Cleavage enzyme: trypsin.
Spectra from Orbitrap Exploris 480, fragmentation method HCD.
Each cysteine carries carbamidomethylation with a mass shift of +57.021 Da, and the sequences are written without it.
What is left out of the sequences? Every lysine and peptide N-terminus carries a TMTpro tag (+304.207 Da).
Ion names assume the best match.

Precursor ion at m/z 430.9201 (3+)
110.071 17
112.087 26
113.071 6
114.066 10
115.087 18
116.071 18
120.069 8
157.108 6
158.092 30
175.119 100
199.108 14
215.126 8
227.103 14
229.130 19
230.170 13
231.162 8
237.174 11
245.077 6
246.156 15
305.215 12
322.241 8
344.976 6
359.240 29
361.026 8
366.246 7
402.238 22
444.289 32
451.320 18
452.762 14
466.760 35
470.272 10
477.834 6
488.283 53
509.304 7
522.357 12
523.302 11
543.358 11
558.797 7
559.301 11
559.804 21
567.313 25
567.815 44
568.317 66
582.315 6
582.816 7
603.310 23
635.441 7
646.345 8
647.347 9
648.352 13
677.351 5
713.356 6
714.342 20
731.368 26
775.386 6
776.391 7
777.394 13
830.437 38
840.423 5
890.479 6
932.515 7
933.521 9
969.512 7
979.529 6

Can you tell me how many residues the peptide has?
Residue count: 8.

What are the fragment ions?
112.087 = imm R-NH3, 157.108 = y1-H2O, 158.092 = y1-NH3, 175.119 = y1, 229.130 = y2-NH3, 231.162 = b1²⁺, 245.077 = internal DE, 246.156 = y2, 305.215 = whole tag, 359.240 = y3, 402.238 = b4²⁺, 466.760 = b5²⁺, 470.272 = y4-H2O, 488.283 = y4, 523.302 = b6²⁺, 543.358 = b2-NH3, 603.310 = y5, 713.356 = y6-H2O, 714.342 = y6-NH3, 731.368 = y6, 830.437 = y7, 932.515 = b5

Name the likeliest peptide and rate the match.
RVQDELAR, 0.99

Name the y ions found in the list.
y1, y2, y3, y4, y5, y6 and y7.

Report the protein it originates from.
E3 ubiquitin-protein ligase TRIM32 (TRIM32, Q13049), residues 194 to 201.

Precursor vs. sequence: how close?
Error in ppm: +0.6 (calculated m/z 430.9198).